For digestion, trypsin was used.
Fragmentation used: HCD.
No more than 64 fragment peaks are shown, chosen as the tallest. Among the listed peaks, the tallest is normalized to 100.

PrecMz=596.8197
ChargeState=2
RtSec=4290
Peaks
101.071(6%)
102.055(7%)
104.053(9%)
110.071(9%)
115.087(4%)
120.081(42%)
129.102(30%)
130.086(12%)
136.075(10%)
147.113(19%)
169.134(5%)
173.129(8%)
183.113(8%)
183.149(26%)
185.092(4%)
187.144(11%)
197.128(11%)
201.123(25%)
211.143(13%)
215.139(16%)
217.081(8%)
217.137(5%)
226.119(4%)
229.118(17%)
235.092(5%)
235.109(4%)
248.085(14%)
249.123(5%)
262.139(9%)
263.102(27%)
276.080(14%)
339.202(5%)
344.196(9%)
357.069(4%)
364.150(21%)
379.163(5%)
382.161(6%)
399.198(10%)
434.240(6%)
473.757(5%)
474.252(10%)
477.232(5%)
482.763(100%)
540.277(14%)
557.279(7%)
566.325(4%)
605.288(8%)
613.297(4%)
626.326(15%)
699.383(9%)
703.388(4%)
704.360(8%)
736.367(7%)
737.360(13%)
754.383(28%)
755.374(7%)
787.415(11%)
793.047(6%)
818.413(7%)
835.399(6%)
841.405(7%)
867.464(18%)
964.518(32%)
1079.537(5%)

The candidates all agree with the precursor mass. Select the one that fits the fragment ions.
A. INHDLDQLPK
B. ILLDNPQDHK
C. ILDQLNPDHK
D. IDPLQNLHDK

Candidate D.

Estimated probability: 99%
Labelled peaks: 147.113 y(1), 262.139 y(2), 399.198 y(3), 626.326 y(5), 754.383 y(6), 867.464 y(7), 434.240 y(7)(2+), 964.518 y(8), 482.763 y(8)(2+), 1079.537 y(9), 540.277 y(9)(2+), 229.118 b(2), 129.102 y(1)-18, 130.086 y(1)-17, 736.367 y(6)-18, 737.360 y(6)-17, 473.757 y(8)-18(2+), 474.252 y(8)-17(2+), 201.123 a(2), 183.149 int PL-28, 211.143 int PL, 339.202 int PLQ, 566.325 int PLQNL, 703.388 int PLQNLH, 101.071 Imm-Q, 110.071 Imm-H